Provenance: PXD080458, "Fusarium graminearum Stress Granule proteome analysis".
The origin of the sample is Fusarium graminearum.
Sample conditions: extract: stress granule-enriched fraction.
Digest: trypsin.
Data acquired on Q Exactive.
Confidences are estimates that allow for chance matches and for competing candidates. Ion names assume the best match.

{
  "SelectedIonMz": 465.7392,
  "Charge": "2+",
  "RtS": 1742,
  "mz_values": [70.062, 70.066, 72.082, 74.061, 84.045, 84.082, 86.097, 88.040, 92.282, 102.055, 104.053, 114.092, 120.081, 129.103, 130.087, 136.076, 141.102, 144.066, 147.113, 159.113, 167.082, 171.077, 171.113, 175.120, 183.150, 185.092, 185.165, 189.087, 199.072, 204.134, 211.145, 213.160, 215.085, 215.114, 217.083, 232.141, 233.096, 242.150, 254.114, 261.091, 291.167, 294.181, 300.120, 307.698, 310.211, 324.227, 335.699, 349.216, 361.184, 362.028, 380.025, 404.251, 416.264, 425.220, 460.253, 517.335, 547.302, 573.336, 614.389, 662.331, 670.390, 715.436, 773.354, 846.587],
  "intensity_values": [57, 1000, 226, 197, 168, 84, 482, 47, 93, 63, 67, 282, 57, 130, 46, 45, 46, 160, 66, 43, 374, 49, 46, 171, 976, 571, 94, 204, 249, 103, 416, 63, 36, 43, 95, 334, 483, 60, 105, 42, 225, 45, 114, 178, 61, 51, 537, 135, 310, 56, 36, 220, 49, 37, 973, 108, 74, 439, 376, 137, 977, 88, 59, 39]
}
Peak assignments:
  175.120 y1
  232.141 y2
  361.184 y3
  460.253 y4
  573.336 y5
  670.390 y6
  335.699 y6++
  261.091 b2
  215.114 y2-NH3
  102.055 a1
  233.096 a2
  183.150 internal-PI-CO
  185.165 internal-IV-CO
  211.145 internal-PI
  213.160 internal-IV
  310.211 internal-PIV
  70.066 Imm-P
  72.082 Imm-V
  84.045 Imm-E-H2O
  86.097 Imm-L/I
  104.053 Imm-M
Best hit: EMPIVEGR
How sure: 99%
Next best: none in contention
Modifications: none
From protein: CobW/HypB/UreG nucleotide-binding domain-containing protein (FUG_LOCUS72893, A0A2H3GDX8)
Residues: 37-44
Order not fixed by the main ion series: E1-M2
Probable co-eluting peptide: DTTPLLSGK/2 at m/z 466.26, with y1 147.113, y2 204.134, b2 217.083, y3 291.167, y4 404.251, y5 517.335, y6 614.389, y7 715.436